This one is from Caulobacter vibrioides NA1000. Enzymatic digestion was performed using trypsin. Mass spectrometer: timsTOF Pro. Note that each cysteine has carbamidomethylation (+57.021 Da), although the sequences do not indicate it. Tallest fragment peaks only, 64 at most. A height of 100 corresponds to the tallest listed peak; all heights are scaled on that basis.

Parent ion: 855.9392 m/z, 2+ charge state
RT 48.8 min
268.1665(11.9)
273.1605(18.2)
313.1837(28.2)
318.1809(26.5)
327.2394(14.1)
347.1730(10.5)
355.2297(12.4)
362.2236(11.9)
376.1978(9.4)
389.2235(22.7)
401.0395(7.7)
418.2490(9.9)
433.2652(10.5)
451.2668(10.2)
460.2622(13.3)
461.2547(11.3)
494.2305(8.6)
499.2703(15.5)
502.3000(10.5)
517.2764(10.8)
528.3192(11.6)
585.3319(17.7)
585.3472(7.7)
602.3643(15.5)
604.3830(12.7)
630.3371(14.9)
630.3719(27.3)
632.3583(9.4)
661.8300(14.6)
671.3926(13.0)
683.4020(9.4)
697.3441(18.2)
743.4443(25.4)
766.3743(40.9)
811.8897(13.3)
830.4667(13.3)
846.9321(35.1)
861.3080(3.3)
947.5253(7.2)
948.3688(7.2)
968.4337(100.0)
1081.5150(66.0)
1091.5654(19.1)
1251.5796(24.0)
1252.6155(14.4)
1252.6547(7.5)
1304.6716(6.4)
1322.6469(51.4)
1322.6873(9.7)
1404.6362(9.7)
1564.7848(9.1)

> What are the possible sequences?
  FGLAAGLISDDEALYR, almost certain

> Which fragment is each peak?
451.2668: y_3 | 766.3743: y_6 | 968.4337: y_8 | 1081.5150: y_9 | 1322.6469: y_12 | 661.8300: y_12^2 | 697.3441: y_13^2 | 318.1809: b_3 | 389.2235: b_4 | 460.2622: b_5 | 517.2764: b_6 | 630.3719: b_7 | 743.4443: b_8 | 830.4667: b_9 | 1304.6716: y_12-H2O | 499.2703: b_6-H2O | 602.3643: a_7 | 846.9321: precursor-H2O^2

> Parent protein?
N-succinylglutamate 5-semialdehyde dehydrogenase 1 (astD1, Q9AAL5), residues 389 to 404.

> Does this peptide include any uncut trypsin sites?
Zero.

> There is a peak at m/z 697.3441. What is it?
At m/z 697.3441 the ion is y_13^2, which denotes the last 13 residues (AAGLISDDEALYR), charge 2+.